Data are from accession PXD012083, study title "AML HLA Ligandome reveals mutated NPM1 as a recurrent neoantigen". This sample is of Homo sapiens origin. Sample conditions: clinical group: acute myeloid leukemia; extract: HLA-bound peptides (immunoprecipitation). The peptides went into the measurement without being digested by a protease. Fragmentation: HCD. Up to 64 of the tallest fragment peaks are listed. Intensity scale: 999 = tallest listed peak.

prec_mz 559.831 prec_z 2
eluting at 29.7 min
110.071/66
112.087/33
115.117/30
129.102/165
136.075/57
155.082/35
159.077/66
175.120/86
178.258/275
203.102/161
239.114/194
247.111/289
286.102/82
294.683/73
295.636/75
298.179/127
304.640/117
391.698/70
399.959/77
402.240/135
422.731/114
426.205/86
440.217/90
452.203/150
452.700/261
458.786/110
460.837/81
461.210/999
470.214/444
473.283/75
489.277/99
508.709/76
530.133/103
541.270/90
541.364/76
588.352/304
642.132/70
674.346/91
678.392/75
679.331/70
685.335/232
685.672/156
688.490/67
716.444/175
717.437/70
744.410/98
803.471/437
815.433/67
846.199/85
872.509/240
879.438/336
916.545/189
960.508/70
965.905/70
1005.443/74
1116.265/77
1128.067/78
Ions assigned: 112.087 = R-17 immonium, 175.120 = y1, 203.102 = b2, 298.179 = b3-18, 402.240 = y3, 458.786 = y8^2, 489.277 = y4, 588.352 = y5, 716.444 = y6, 803.471 = y7, 916.545 = y8
Suggested sequence: TTISKVSQVR
Assignment confidence: very strong, 99%
Calculated monoisotopic mass: 1117.6455 Da; Explained intensity: 23%; Bond coverage: 7 of 9; Observed mass: 1117.647 Da; Stretches of unproven order: Q8-V9